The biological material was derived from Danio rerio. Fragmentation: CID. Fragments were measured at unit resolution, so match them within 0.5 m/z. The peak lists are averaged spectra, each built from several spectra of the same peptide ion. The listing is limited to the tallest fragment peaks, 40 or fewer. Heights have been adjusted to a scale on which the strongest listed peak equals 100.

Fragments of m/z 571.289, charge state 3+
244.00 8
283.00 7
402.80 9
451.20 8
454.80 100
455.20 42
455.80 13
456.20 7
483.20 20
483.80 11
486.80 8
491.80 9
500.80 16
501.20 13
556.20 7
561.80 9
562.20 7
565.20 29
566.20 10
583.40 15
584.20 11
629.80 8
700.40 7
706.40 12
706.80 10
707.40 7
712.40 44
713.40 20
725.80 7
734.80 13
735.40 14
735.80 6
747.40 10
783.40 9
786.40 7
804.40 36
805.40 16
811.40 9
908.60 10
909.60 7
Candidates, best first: {"GDKPADYGPVEEPLPK": "almost certain"}
Calculated monoisotopic mass: 1710.8465 Da
Backbone bonds with an ion: 9 of 15
Assigned peaks:
244.00 8 n/a
283.00 7 n/a
402.80 9 b8^2
451.20 8 b9^2 or b5-H2O
454.80 100 y8^2
455.20 42 n/a
455.80 13 n/a
456.20 7 n/a
483.20 20 y9^2
483.80 11 n/a
486.80 8 n/a
491.80 9 b10-H2O^2
500.80 16 b10^2
501.20 13 n/a
556.20 7 n/a
561.80 9 n/a
562.20 7 n/a
565.20 29 n/a
566.20 10 n/a
583.40 15 y5
584.20 11 n/a
629.80 8 b12^2
700.40 7 n/a
706.40 12 y13^2
706.80 10 n/a
707.40 7 n/a
712.40 44 y6
713.40 20 y6 isotope
725.80 7 b14-H2O^2
734.80 13 b14^2
735.40 14 n/a
735.80 6 n/a
747.40 10 b7
783.40 9 b15^2
786.40 7 b8-H2O
804.40 36 b8
805.40 16 b8 isotope
811.40 9 y7
908.60 10 y8
909.60 7 y8 isotope